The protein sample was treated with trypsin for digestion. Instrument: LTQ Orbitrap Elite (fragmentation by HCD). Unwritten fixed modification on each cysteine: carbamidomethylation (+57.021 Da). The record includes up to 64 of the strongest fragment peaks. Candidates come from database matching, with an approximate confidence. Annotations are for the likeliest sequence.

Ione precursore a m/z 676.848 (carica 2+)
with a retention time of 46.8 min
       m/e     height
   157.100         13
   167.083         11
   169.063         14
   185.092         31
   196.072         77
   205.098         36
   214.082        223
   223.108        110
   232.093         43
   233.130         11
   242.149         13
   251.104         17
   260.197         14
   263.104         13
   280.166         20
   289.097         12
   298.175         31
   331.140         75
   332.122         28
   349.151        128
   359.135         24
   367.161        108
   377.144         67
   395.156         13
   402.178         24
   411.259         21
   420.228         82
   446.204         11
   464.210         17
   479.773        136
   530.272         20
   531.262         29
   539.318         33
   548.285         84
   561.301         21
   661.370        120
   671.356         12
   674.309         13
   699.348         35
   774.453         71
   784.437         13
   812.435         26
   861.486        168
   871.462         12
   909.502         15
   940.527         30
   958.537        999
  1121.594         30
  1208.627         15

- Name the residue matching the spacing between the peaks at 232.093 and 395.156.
  The peaks are 163.063 apart, matching tyrosine (Y) with residue mass 163.063.

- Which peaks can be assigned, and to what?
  [(167.083, "int PS-H2O"), (185.092, "int PS"), (214.082, "b3-H2O+"), (223.108, "int SY-CO"), (232.093, "b3+"), (242.149, "int LQ"), (251.104, "int SY"), (260.197, "y2+"), (280.166, "int PSL-H2O"), (289.097, "int QC"), (298.175, "int PSL"), (367.161, "a4+"), (377.144, "b4-H2O+"), (395.156, "b4+"), (402.178, "int LQC"), (411.259, "int PSLL"), (420.228, "y3+"), (479.773, "y8++"), (530.272, "y4-H2O+"), (531.262, "y4-NH3+"), (539.318, "int PSLLQ"), (548.285, "y4+"), (561.301, "y9++"), (661.370, "y5+"), (674.309, "b7-H2O+"), (699.348, "int PSLLQC"), (774.453, "y6+"), (861.486, "y7+"), (940.527, "y8-H2O+"), (958.537, "y8+"), (1121.594, "y9+"), (1208.627, "y10+")]

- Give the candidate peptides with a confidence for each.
  GSSYPSLLQCLK
Estimated confidence: very high